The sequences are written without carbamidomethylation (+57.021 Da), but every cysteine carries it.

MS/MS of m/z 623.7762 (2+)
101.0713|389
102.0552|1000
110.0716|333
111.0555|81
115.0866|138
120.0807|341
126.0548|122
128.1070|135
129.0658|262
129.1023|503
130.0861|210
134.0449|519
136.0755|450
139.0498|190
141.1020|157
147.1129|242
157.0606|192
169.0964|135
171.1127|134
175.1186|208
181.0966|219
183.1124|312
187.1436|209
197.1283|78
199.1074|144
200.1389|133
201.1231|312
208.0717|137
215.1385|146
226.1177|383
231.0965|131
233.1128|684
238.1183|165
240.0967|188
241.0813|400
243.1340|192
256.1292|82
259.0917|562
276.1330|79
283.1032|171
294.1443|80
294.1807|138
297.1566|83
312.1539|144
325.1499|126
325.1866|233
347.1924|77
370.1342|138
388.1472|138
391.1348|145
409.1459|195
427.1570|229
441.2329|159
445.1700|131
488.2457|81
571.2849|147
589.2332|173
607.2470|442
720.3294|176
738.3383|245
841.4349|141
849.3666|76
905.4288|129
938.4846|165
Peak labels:
m/z 134.04: y_1 +D
m/z 233.11: y_2 +V
m/z 157.06: b_2 +[Acetyl]-GG
m/z 388.15: b_5 +SGS
m/z 445.17: b_6 +G
m/z 139.05: b_2-H2O
m/z 283.10: b_4-H2O
m/z 370.13: b_5-H2O
m/z 427.16: b_6-H2O
m/z 738.34: b_9-H2O
m/z 129.07: a_2
m/z 238.12: int GPT-H2O
m/z 256.13: int GPT
m/z 441.23: int PTIE
m/z 102.06: imm E
Best hit: [Acetyl]-GGSGSGPTIEEVD (confidence 40%)

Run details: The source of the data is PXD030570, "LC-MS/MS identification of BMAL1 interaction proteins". The sample under study is from Homo sapiens. Cleaved with trypsin. Data were collected with HCD fragmentation on Q Exactive.